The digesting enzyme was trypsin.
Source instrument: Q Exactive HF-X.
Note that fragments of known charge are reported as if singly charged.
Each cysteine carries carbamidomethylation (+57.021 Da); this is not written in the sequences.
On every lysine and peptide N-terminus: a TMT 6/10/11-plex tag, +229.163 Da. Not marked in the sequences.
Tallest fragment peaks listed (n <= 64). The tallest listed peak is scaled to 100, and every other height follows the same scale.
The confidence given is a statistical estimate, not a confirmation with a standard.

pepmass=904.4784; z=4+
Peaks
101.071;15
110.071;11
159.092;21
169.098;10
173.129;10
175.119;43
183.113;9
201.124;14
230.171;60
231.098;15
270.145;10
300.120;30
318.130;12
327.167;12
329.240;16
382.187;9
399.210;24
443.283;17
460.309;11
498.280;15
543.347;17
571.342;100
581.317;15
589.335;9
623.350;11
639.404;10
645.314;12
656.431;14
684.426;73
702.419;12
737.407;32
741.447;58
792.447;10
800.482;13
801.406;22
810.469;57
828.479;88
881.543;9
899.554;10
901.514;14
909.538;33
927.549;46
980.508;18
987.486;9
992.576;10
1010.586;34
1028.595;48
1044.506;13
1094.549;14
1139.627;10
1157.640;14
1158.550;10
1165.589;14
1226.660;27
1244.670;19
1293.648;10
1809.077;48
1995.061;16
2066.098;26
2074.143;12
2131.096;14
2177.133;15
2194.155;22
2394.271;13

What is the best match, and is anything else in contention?
VNQIGSVTESLQACKLAQANGWGVM(ox)VSHR
Match probability: 99%

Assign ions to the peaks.
571.342 is b3, 828.479 is b6, 684.426 is b4, 230.171 is cleaved tag, 741.447 is b5, 810.469 is b6-H2O, 1028.595 is b8, 927.549 is b7, 175.119 is y1, 1010.586 is b8-H2O, 909.538 is b7-H2O, 737.407 is y7-CH4SO, 300.120 is internal TES-H2O, 1226.660 is b10-H2O, 2066.098 is y17-CH4SO, 399.210 is y3, 801.406 is y7, 2194.155 is y18-CH4SO, 159.092 is imm(W), 1244.670 is b10, 980.508 is y9-CH4SO, 543.347 is a3, 443.283 is b2, 1995.061 is y16-CH4SO, 329.240 is b1, 231.098 is internal TE, 498.280 is y4, 581.317 is y5-CH4SO, 101.071 is imm(Q), 656.431 is a4, 1094.549 is y10-CH4SO, 1157.640 is b9, 201.124 is internal VT, 1165.589 is y11-CH4SO, 800.482 is a6, 1044.506 is y9, 2394.271 is y20-CH4SO, 2074.143 is b15, 318.130 is internal TES, 702.419 is internal ACKL, 645.314 is y5, 110.071 is imm(H), 1293.648 is y12-CH4SO, 1158.550 is y10, 173.129 is internal VT-CO, 1139.627 is b9-H2O, 899.554 is a7, 589.335 is internal ACK, 382.187 is y3-NH3, 987.486 is y8, 183.113 is internal VT-H2O

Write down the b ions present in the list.
b1, b2, b3, b4, b5, b6, b7, b8, b9, b10 and b15.

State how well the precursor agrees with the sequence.
The calculated m/z is 904.4789, so the error is -0.5 ppm.

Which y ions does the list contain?
y1, y3, y4, y5, y7, y8, y9 and y10.